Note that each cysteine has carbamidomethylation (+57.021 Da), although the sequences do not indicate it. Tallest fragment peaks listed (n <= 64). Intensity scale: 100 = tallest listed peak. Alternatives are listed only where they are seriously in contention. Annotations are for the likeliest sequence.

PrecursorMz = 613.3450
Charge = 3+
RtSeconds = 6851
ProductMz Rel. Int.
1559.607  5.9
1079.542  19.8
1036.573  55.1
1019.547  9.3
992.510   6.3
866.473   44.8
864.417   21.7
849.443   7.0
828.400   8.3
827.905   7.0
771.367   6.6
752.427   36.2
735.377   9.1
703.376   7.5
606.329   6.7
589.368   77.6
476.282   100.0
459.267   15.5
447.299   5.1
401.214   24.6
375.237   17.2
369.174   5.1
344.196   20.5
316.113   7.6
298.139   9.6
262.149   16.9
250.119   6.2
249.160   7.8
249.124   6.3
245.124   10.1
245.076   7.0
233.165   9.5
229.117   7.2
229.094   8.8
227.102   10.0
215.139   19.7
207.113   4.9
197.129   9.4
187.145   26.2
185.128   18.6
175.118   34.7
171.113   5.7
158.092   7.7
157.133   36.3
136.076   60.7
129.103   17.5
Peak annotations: [(136.076, "immonium Y"), (158.092, "y1-NH3"), (171.113, "internal GL"), (175.118, "y1"), (187.145, "a2"), (197.129, "b2-H2O"), (215.139, "b2"), (229.094, "internal NN"), (245.124, "y2-NH3"), (249.124, "internal TF"), (262.149, "y2"), (344.196, "b3-H2O"), (375.237, "y3"), (476.282, "y4"), (589.368, "y5"), (703.376, "b6"), (752.427, "y6"), (849.443, "y7-NH3"), (866.473, "y7"), (1019.547, "y9-NH3"), (1036.573, "y9")]
Assignment: LTFLNNVGLNYLTLSR (99%)
Chemical formula: C84H136N22O24; Theoretical neutral mass: 1837.0098 Da; Matched intensity: 67%; Bonds covered: 10 of 15; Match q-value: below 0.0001; Protein match: UvrABC system protein A (uvrA, P72481); Protein's organism: Streptococcus mutans; Measured neutral mass: 1837.013 Da
Likely interfering peptide: AIIDEAFSKEEFAAAAR, 3+, precursor 613.65. Ions: b2 185.128, y5 459.267, y7 735.377, y8 864.417, y9 992.510, y10 1079.542

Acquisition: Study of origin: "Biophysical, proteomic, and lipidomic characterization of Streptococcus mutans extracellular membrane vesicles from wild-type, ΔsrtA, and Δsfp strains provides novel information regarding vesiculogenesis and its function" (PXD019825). This one is from Streptococcus mutans serotype C. Sample conditions: material: cytoplasmic membrane; medium: Terleckyj defined medium; genotype: srtA deletion. The enzyme used for digestion was trypsin. Acquired on Q Exactive HF.